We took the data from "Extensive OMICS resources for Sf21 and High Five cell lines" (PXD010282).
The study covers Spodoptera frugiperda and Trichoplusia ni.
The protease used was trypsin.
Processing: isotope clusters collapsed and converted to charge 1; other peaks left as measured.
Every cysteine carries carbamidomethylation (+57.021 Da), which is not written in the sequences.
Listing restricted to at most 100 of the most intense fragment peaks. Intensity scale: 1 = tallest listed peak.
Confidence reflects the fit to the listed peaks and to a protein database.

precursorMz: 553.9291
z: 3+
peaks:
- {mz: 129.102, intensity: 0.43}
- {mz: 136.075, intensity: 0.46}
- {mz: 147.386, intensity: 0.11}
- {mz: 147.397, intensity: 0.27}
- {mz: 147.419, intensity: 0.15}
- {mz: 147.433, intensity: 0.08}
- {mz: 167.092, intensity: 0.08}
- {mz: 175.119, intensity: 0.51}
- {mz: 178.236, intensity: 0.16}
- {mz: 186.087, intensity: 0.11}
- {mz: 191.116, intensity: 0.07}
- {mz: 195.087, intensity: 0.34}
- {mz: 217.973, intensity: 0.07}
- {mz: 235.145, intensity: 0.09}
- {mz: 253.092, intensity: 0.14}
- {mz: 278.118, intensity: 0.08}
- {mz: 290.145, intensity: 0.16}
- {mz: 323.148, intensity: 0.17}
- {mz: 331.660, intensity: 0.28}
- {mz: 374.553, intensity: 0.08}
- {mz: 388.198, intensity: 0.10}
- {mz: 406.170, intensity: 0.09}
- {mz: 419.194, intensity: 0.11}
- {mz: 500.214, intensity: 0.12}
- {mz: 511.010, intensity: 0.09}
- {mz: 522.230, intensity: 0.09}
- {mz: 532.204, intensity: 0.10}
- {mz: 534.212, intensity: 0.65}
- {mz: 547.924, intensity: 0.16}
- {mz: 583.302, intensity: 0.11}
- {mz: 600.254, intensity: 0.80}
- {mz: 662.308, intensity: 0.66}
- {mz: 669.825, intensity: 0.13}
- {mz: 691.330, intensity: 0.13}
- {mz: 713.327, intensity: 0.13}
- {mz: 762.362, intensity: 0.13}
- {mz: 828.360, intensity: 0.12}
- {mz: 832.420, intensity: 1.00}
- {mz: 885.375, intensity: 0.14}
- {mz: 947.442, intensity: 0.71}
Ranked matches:
1) HGQYNIDGLKDEDR	0.99
Mods: none; Chemical formula: C69H106N22O26; Calculated monoisotopic mass: 1658.7649 Da; Mass error: +0.4 ppm; Bonds covered: 11 of 13; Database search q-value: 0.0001; Protein match: Serine/threonine-protein phosphatase PGAM5, mitochondrial (LOC113493482, A0A7E5VGB3); Neutral mass: 1658.765 Da; Order taken from the database: H1-G2, Y4-N5
Peaks accounted for:
832.420,y7
600.254,b5
947.442,y8
662.308,y5
534.212,y4
175.119,y1
136.075,imm(Y)
195.087,b2
331.660,y5^2
323.148,b3
547.924,parent-H2O^3
290.145,y2
885.375,b8
713.327,b6
828.360,b7
186.087,int. GQ
419.194,y3
388.198,y6^2
406.170,b7-NH3^2
167.092,a2